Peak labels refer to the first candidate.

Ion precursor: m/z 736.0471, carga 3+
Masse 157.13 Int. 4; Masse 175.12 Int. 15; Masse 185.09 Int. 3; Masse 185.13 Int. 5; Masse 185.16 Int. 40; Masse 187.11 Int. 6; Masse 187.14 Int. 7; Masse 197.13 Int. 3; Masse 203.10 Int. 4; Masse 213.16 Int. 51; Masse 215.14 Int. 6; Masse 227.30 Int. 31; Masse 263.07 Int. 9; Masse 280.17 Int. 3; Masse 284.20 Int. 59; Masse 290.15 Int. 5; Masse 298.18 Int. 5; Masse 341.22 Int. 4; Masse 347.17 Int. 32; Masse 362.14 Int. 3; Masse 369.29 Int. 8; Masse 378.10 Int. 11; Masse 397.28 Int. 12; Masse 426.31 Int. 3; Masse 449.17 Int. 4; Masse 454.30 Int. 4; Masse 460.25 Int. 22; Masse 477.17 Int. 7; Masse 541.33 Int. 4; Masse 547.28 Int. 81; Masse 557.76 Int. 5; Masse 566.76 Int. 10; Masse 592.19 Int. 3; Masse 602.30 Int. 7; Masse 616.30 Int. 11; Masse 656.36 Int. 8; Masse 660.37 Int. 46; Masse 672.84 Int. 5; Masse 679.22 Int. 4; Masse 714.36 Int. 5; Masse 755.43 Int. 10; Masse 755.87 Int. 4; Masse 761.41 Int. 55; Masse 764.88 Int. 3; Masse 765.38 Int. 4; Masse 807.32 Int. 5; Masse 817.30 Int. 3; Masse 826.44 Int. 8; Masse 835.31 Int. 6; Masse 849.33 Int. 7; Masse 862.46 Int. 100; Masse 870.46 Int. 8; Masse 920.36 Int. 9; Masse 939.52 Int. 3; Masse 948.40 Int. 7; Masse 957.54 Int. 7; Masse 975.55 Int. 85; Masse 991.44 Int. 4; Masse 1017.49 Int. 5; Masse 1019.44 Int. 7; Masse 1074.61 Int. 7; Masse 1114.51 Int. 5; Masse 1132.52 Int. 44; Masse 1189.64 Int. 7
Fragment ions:
175.12: y1 +R
290.15: y2 +D
347.17: y3 +G
460.25: y4 +L
547.28: y5 +S
660.37: y6 +L
761.41: y7 +T
862.46: y8 +T
975.55: y9 +L
1074.61: y10 +V
1189.64: y11 +D
213.16: b2 +VL
284.20: b3 +A
397.28: b4 +L
454.30: b5 +G
541.33: b6 +S
656.36: b7 +D
755.43: b8 +V
870.46: b9 +D
1017.49: b10 +M[Oxidation]
1132.52: b11 +D
957.54: y9-H2O
1114.51: b11-H2O
185.16: a2
369.29: a4
426.31: a5
157.13: LA-CO internal
185.09: TT-H2O internal
185.13: LA internal
187.14: LT-CO internal
197.13: LT-H2O internal
203.10: TT internal
215.14: LT internal
263.07: DM[Oxidation] internal
362.14: VDM[Oxidation] internal
378.10: DM[Oxidation]D internal
477.17: DVDM[Oxidation] internal
Top hit: VLALGSDVDM[Oxidation]DVLTTLSLGDR
Match probability: 0.99
Mass error: -0.2 ppm; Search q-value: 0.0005; From protein: Collagen alpha-2(VI) chain (COL6A2, P12110); Protein positions: 973-993; Measured neutral mass: 2205.119 Da; Residues the ladder does not order: V1-L2

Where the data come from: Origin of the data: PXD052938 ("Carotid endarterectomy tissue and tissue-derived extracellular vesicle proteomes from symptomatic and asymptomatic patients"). The sample material stems from Homo sapiens. The peptides result from digestion with trypsin. Spectra were recorded on Orbitrap Exploris 480 using HCD fragmentation.